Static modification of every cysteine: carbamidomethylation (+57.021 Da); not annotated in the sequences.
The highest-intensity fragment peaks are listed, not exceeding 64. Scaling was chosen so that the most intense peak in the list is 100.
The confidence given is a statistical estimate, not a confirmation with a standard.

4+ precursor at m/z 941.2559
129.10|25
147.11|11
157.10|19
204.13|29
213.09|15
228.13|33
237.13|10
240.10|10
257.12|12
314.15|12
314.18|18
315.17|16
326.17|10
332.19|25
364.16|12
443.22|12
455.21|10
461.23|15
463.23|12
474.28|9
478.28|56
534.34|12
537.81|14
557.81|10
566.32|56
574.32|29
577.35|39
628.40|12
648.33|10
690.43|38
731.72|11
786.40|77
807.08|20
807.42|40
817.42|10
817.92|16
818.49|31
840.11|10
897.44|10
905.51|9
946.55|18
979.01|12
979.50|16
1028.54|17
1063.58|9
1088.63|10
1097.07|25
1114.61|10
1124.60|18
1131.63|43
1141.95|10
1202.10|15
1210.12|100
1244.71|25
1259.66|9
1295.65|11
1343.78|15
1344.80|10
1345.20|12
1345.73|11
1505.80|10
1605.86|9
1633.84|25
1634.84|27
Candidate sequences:
#1 [+43.0058]-LALHVLQQQGLVPEHVESRPLYSPLQPDIEQGK, probability 99%
Chemical formula: C168H269N47O51 | Theoretical neutral mass: 3760.9901 Da | Error: +1.2 ppm | Matched intensity: 79% | Protein match: Dysferlin (DYSF, O75923) | Taxon: Homo sapiens
Fragment ions:
- 129.10: a1
- 147.11: y1
- 157.10: b1
- 204.13: y2
- 213.09: int PD
- 228.13: b2
- 237.13: int HV
- 257.12: int QQ
- 314.15: int QQG
- 314.18: y3-H2O
- 315.17: y3-NH3
- 326.17: int VPE
- 332.19: y3
- 364.16: int PEH
- 443.22: y4-H2O
- 455.21: int PDIE
- 461.23: y4
- 463.23: int VPEH
- 478.28: b4
- 537.81: b9++
- 557.81: b10-NH3++
- 566.32: b10++
- 574.32: y5
- 577.35: b5
- 690.43: b6
- 731.72: y19+++
- 786.40: y7
- 807.08: y21+++
- 807.42: y21+++ M+1
- 818.49: b7
- 840.11: y22+++
- 897.44: y8-NH3
- 946.55: b8
- 979.01: y17++
- 1028.54: y18++
- 1063.58: b28+++
- 1097.07: y19++
- 1124.60: y10
- 1131.63: b10
- 1210.12: y21++
- 1244.71: b11
- 1343.78: b12

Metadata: Biological source: Homo sapiens. Sample details: clinical group: histologically normal; time: adult; material: monocytes; extract: basic reversed-phase peptide fractionation; method: basic reversed-phase fractionation, LTQ Orbitrap Elite; fraction: 05. The digest was prepared with trypsin. The technique used to fragment the peptides was HCD.